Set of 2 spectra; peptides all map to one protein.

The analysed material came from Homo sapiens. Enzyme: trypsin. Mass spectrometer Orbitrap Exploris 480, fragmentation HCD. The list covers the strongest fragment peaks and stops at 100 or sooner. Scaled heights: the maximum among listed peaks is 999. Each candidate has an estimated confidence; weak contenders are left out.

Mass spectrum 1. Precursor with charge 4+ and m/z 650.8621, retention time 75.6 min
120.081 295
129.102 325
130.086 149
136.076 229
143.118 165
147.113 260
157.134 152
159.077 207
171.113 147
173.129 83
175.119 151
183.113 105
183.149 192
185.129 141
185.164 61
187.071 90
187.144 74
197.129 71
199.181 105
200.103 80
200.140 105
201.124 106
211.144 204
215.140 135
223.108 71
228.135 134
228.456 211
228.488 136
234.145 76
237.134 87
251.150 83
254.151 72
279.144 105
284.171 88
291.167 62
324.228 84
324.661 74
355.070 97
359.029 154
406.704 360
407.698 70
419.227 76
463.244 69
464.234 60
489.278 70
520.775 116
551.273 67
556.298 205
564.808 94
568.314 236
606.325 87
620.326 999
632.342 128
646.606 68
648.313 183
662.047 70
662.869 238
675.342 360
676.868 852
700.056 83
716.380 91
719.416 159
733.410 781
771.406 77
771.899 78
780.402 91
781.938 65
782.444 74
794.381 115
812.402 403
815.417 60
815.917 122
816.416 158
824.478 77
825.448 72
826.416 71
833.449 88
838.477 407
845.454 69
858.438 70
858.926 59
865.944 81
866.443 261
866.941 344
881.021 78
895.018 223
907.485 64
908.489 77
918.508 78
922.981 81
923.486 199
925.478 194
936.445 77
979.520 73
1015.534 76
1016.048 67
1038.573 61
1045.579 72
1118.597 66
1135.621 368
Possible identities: {"ERRDEQILAQLLPLLHGNVNGSK": "confident, 99%"}
Peak assignments:
147.113,y1
234.145,y2
291.167,y3
675.342,y7
812.402,y8
406.704,y8 2+
925.478,y9
463.244,y9 2+
1038.573,y10
1135.621,y11
568.314,y11 2+
279.144,b4 2+
407.698,b6 2+
464.234,b7 2+
520.775,b8 2+
556.298,b9 2+
620.326,b10 2+
676.868,b11 2+
733.410,b12 2+
489.278,b12 3+
781.938,b13 2+
838.477,b14 2+
895.018,b15 2+
129.102,y1-H2O
130.086,y1-NH3
794.381,y8-H2O
907.485,y9-H2O
1118.597,y11-NH3
646.606,parent-NH3 4+
157.134,int LA-CO
183.149,int LP-CO
185.129,int LA
200.103,int AQ
211.144,int LP
251.150,int LH
324.228,int LLP
782.444,b13 2+ isotope

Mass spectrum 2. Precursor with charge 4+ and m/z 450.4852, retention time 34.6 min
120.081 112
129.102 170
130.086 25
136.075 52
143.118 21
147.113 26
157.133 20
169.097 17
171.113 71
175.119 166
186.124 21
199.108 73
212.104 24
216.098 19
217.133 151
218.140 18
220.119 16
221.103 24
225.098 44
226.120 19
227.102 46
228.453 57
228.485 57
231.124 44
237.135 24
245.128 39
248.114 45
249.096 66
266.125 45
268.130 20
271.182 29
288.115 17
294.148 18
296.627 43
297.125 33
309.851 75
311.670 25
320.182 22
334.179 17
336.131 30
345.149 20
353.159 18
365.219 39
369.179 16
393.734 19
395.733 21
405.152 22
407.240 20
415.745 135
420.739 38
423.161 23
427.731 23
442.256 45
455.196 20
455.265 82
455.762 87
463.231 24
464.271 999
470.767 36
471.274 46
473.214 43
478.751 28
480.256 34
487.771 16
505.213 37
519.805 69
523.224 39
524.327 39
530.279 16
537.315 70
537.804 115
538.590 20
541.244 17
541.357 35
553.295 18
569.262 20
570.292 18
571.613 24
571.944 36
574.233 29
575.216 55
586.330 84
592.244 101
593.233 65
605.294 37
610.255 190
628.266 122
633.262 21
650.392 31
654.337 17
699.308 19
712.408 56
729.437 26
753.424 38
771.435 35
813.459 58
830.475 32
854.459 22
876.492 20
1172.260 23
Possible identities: {"QHSSTSPFPTSTPLRR": "confident, 99%"}
Peak assignments:
175.119,y1
541.357,y4
271.182,y4 2+
729.437,y6
365.219,y6 2+
830.475,y7
415.745,y7 2+
464.271,y8 2+
309.851,y8 3+
537.804,y9 2+
586.330,y10 2+
266.125,b2
353.159,b3
541.244,b5
628.266,b6
524.327,y4-NH3
712.408,y6-NH3
813.459,y7-NH3
455.265,y8-H2O 2+
455.762,y8-NH3 2+
248.114,b2-H2O
249.096,b2-NH3
336.131,b3-NH3
423.161,b4-NH3
523.224,b5-H2O
610.255,b6-H2O
171.113,int PT-CO
199.108,int PT
217.133,int PF-CO
225.098,int HS
245.128,int PF
120.081,imm(F)

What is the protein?
Chromatin assembly factor 1 subunit A (CHAF1A, Q13111).

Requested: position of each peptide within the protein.
QHSSTSPFPTSTPLRR (305-320), ERRDEQILAQLLPLLHGNVNGSK (729-751).

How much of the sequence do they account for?
4% (39 of 956 residues).